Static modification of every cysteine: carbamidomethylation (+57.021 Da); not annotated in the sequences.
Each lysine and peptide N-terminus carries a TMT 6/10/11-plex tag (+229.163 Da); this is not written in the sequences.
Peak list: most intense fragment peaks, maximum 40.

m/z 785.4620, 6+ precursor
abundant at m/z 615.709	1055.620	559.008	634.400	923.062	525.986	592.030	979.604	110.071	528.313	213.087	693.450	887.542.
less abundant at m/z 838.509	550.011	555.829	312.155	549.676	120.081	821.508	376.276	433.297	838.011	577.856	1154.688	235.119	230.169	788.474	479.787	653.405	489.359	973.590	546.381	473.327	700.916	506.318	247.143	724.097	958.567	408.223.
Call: YLPGHKLPPNVVAIPDVVQAATGADILVFVVPHQFIGK 0.90
Error: -0.1 ppm; Matched intensity: 88%; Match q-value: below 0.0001; Taxon: Mus musculus; Residues the ladder does not order: Y1-L2, P3-K6, P8-N10, P15-D16, V17-V28, F29-V31
Peak annotations:
m/z 110.071: Imm-H
m/z 120.081: Imm-F
m/z 213.087: PD internal
m/z 230.169: whole tag
m/z 235.119: PH internal
m/z 247.143: VF internal
m/z 312.155: PDV internal
m/z 376.276: y1
m/z 408.223: PPNV internal
m/z 433.297: y2
m/z 479.787: y6^2
m/z 506.318: b2
m/z 525.986: b10^3
m/z 528.313: y7^2
m/z 546.381: y3
m/z 559.008: b11^3
m/z 577.856: b6^2
m/z 592.030: b12^3
m/z 615.709: b13^3
m/z 634.400: b7^2
m/z 653.405: b14^3
m/z 693.450: y4
m/z 700.916: y10^2
m/z 724.097: b16^3
m/z 788.474: b10^2
m/z 821.508: y5
m/z 838.011: b11^2
m/z 838.509: b11^2 13C
m/z 887.542: b12^2
m/z 923.062: b13^2
m/z 958.567: y6
m/z 979.604: b14^2
m/z 1055.620: y7

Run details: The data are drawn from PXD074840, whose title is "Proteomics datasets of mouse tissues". Biological source: Mus musculus. The sample: strain: C57BL/6N; sex: male and female mixed in TMT set. The protease here was trypsin. Acquired on Orbitrap Exploris 240 with HCD.